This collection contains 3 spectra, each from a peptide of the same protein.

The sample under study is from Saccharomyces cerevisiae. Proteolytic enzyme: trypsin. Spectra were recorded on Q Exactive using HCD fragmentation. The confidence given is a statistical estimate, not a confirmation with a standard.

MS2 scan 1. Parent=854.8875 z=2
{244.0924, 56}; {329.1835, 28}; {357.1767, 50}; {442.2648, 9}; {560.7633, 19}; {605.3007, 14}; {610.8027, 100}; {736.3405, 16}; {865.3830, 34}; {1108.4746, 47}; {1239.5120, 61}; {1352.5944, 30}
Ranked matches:
#1 GGEIIMNEEMSQQSR	very high
Annotation: 605.3007 -> y5; 736.3405 -> y6 +M; 865.3830 -> y7 +E; 1108.4746 -> y9 +NE; 1239.5120 -> y10 +M; 1352.5944 -> y11 +I; 244.0924 -> b3 +GGE; 357.1767 -> b4 +I; 329.1835 -> a4

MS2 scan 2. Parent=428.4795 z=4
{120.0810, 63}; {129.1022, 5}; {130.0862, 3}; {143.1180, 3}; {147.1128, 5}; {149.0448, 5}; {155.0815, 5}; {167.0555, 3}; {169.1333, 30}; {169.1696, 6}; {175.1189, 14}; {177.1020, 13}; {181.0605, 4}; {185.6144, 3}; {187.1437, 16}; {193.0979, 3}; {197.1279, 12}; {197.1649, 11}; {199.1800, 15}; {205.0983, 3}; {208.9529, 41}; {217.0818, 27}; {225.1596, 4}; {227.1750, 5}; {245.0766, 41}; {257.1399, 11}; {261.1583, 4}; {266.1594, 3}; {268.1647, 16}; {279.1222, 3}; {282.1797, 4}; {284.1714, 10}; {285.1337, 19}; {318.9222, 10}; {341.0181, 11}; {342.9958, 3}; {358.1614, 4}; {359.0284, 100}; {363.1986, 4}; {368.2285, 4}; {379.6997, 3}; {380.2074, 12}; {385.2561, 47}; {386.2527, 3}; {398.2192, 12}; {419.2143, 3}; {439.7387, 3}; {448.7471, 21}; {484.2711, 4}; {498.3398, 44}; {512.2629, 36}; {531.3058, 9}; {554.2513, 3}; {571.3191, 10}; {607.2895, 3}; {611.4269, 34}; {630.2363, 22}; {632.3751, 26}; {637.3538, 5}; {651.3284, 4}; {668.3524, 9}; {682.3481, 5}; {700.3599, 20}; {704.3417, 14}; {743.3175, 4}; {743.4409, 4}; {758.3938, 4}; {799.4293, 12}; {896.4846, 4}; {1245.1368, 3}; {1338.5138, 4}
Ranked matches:
#1 HFLNVGFPVESSLHK	very high
Annotation: 147.1128 -> y1 +K; 284.1714 -> y2 +H; 571.3191 -> y5 +SSL; 700.3599 -> y6 +E; 799.4293 -> y7 +V; 896.4846 -> y8 +P; 448.7471 -> y8++; 285.1337 -> b2 +HF; 398.2192 -> b3 +L; 512.2629 -> b4 +N; 668.3524 -> b6 +VG; 129.1022 -> y1-H2O; 130.0862 -> y1-NH3; 266.1594 -> y2-H2O; 682.3481 -> y6-H2O; 439.7387 -> y8-H2O++; 380.2074 -> b3-H2O; 651.3284 -> b6-NH3; 257.1399 -> a2; 120.0810 -> Imm-F

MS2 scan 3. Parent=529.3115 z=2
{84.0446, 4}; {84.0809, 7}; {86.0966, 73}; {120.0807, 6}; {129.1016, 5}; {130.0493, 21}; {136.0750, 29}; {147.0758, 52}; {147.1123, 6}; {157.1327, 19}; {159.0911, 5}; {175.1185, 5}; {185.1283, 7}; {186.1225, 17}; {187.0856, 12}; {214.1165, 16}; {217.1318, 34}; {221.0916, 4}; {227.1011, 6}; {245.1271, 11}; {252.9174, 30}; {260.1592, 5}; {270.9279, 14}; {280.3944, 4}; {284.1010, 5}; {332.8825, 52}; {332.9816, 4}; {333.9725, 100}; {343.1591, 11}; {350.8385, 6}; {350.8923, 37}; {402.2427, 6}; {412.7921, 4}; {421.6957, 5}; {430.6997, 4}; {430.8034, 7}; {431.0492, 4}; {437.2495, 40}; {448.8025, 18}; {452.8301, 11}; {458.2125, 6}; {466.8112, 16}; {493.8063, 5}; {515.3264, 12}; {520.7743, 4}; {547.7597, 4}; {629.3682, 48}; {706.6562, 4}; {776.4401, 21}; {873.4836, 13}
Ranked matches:
#1 LAPFNIQVR	very high
Annotation: 175.1185 -> y1 +R; 402.2427 -> y3 +QV; 515.3264 -> y4 +I; 629.3682 -> y5 +N; 776.4401 -> y6 +F; 873.4836 -> y7 +P; 437.2495 -> y7++; 185.1283 -> b2 +LA; 157.1327 -> a2; 84.0446 -> Imm-Q-NH3; 86.0966 -> Imm-L/I; 120.0807 -> Imm-F

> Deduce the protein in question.
RQC trigger complex helicase SLH1 (SLH1, P53327).